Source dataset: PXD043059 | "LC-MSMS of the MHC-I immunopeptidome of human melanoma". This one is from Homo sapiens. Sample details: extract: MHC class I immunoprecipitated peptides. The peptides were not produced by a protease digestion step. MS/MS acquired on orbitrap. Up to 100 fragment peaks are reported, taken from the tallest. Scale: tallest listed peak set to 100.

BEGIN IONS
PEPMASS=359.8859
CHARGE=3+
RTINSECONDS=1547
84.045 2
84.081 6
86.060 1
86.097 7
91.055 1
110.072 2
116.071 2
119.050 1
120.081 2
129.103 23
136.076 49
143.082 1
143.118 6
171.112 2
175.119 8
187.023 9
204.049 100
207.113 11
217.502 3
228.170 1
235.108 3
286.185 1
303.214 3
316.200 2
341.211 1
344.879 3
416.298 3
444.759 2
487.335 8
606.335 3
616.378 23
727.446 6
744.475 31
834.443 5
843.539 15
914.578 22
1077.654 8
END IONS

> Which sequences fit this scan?
  YAVKEAIKR (99%)

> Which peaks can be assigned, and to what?
imm Y 136.076, y_6 744.475, y_5 616.378, y_8 914.578, y_7 843.539, a_2 207.113, y_4 487.335, y_1 175.119, imm L/I 86.097, internal AV-CO 143.118, y_6-NH3 727.446, imm K-NH3 84.081, b_2 235.108, y_2 303.214, y_3 416.298, internal AV 171.112, imm E-H2O 84.045, y_2-NH3 286.185, internal VK 228.170

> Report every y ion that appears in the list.
y1, y2, y3, y4, y5, y6, y7 and y8.

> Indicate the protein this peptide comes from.
Ubiquitin carboxyl-terminal hydrolase 24 (USP24, Q9UPU5), residues 584 to 592.

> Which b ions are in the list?
b2.

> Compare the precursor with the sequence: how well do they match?
Since the calculated m/z is 359.8854, the error works out to +1.5 ppm.